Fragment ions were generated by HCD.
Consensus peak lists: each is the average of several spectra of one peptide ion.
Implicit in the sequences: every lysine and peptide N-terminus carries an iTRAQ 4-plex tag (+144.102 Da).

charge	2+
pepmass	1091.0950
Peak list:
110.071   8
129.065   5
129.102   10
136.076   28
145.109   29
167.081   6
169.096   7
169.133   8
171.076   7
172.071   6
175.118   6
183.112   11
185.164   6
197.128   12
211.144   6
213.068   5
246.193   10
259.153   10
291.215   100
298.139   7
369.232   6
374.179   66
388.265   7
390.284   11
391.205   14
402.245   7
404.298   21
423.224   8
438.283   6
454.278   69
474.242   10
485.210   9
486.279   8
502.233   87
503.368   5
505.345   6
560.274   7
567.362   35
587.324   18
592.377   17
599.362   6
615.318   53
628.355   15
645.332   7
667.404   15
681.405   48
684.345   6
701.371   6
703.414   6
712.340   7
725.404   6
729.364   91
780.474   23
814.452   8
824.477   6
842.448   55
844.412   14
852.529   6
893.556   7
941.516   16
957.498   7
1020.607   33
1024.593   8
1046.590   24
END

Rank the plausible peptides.
NDQLNIVTDMIVNLYK, probability 99%

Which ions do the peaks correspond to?
136.076 → Y immonium
145.109 → intact tag
259.153 → b1
291.215 → y1
374.179 → b2
454.278 → y2
474.242 → a3
485.210 → b3-NH3
502.233 → b3
567.362 → y3
587.324 → a4
615.318 → b4
681.405 → y4
701.371 → a5
712.340 → b5-NH3
729.364 → b5
780.474 → y5
814.452 → a6
842.448 → b6
893.556 → y6
941.516 → b7
1024.593 → y7

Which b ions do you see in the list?
b1, b2, b3, b4, b5, b6 and b7.

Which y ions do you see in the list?
y1, y2, y3, y4, y5, y6 and y7.